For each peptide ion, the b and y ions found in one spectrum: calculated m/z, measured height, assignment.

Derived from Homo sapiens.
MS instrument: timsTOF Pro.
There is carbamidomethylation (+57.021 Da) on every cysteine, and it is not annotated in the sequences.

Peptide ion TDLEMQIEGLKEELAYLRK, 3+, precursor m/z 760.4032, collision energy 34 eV
325.703; 100.0 y5 2+
382.245; 91.9 y6 2+
763.482; 90.1 y6
724.909; 75.7 y12 2+
758.864; 70.3 b13 2+
975.522; 58.5 y16 2+
660.388; 54.9 y11 2+
217.082; 53.2 b2
892.525; 53.2 y7
781.451; 50.4 y13 2+
575.335; 46.9 y9 2+
579.361; 44.1 y4
650.398; 43.2 y5
330.166; 42.3 b3
459.209; 41.4 b4
1089.577; 40.6 y18 2+
1032.064; 39.6 y17 2+
911.001; 38.7 y15 2+
1448.811; 38.7 y12
845.480; 37.8 y14 2+
831.392; 34.2 b7
590.249; 30.6 b5
718.308; 30.6 b6
932.456; 29.7 b16 2+
1319.768; 27.0 y11
1149.663; 22.5 y9
1258.635; 21.6 b11
1021.568; 19.8 y8
511.287; 17.1 y8 2+
1130.540; 10.8 b10
960.434; 9.0 b8
303.214; 8.1 y2
416.298; 8.1 y3

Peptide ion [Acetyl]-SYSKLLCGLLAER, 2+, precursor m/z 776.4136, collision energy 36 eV
931.503; 100.0 y8
508.240; 68.3 b4
658.388; 64.2 y6
375.199; 58.1 y3
304.162; 35.1 y2
818.419; 35.1 y7
1044.587; 31.8 y9
951.460; 31.1 b8
621.324; 29.1 b5
1172.682; 25.0 y10
601.367; 24.3 y5
734.408; 17.6 b6
1177.629; 14.2 b10
488.283; 6.8 y4

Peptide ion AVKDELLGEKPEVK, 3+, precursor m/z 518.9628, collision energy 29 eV
692.888; 100.0 y12 2+
786.436; 79.0 y7
542.306; 63.1 b10 2+
543.277; 53.7 b5
899.520; 51.6 y8
1141.646; 51.6 y10
506.806; 50.5 y9 2+
472.277; 38.9 y4
600.372; 34.7 y5
375.224; 25.3 y3
955.509; 24.2 b9
656.361; 22.1 b6
628.840; 9.5 y11 2+

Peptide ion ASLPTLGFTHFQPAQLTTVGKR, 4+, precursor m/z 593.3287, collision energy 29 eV
360.235; 100.0 y3
535.819; 84.7 y10 2+
661.399; 81.2 y6
451.775; 70.6 y8 2+
1001.547; 58.8 y18 2+
774.483; 57.7 y7
951.023; 55.3 y17 2+
973.579; 52.9 y9
560.352; 42.4 y5
741.912; 35.3 y13 2+
1070.632; 35.3 y10
303.214; 27.1 y2
902.542; 11.8 y8
1198.690; 10.6 y11

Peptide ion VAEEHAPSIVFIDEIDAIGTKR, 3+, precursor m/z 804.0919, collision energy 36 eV
590.803; 100.0 b11 2+
517.269; 45.7 b10 2+
760.431; 45.7 y7
1056.060; 44.0 y19 2+
923.009; 43.5 y17 2+
461.283; 38.6 y4
689.372; 38.0 y12 2+
1004.007; 35.3 b19 2+
615.838; 34.2 y11 2+
303.214; 33.7 y2
647.346; 33.7 b12 2+
1118.578; 33.2 b21 2+
645.404; 32.6 y6
1033.531; 32.1 b10
1002.558; 31.0 y9
559.296; 28.8 y10 2+
769.380; 28.8 b14 2+
429.198; 28.3 b4
501.783; 26.6 y9 2+
566.257; 26.1 b5
704.859; 23.9 b13 2+
574.367; 23.4 y5
873.515; 23.4 y8
918.954; 22.3 b17 2+
1120.582; 22.3 y20 2+
1180.600; 21.7 b11
887.491; 20.7 y16 2+
1293.684; 20.7 b12
300.155; 17.4 b3
1408.711; 16.3 b13
1117.585; 15.2 y10
1377.737; 14.7 y12
991.539; 12.0 y18 2+
934.463; 11.4 b9
821.379; 10.3 b8
1230.669; 10.3 y11
637.294; 6.0 b6
1476.806; 6.0 y13
467.735; 4.9 b9 2+
738.906; 4.9 y13 2+

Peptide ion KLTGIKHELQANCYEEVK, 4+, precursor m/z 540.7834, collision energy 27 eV
400.255; 100.0 b4
454.272; 83.3 b8 2+
510.814; 72.6 b9 2+
667.383; 65.7 b12 2+
375.224; 53.9 y3
513.340; 40.2 b5
667.330; 40.2 y5
827.360; 31.4 y6
574.843; 30.4 b10 2+
504.266; 12.7 y4

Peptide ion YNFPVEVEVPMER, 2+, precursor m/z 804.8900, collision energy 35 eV
278.114; 100.0 b2
1184.598; 85.5 y10
760.366; 78.9 y6
859.434; 78.9 y7
532.255; 73.3 y4
1087.545; 44.4 y9
425.182; 43.3 b3
1331.666; 43.3 y11
978.457; 36.7 b8
621.303; 34.4 b5
631.323; 27.8 y5
750.346; 25.6 b6
988.477; 23.3 y8
1077.525; 11.1 b9
522.235; 10.0 b4
849.414; 10.0 b7

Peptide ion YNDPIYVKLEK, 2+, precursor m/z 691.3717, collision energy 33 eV
779.466; 100.0 y6
989.603; 84.8 y8
1104.630; 74.6 y9
278.114; 71.2 b2
517.334; 69.5 y4
892.550; 40.7 y7
865.409; 37.3 b7
393.140; 30.5 b3
490.193; 18.6 b4

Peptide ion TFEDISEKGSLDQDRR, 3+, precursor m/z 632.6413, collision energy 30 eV
537.786; 100.0 y9 2+
702.365; 98.4 y12 2+
378.166; 96.9 b3
824.400; 85.9 y14 2+
759.879; 68.8 y13 2+
645.823; 60.9 y11 2+

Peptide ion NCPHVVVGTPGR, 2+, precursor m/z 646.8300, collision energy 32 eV
784.468; 100.0 y8
1018.579; 96.8 y10
685.399; 93.7 y7
509.193; 76.9 b4
487.262; 73.7 y5
430.241; 70.5 y4
608.261; 68.4 b5
275.081; 66.3 b2
232.140; 56.8 y2
806.398; 55.8 b7
921.526; 55.8 y9
329.193; 45.3 y3
707.329; 27.4 b6
586.331; 23.2 y6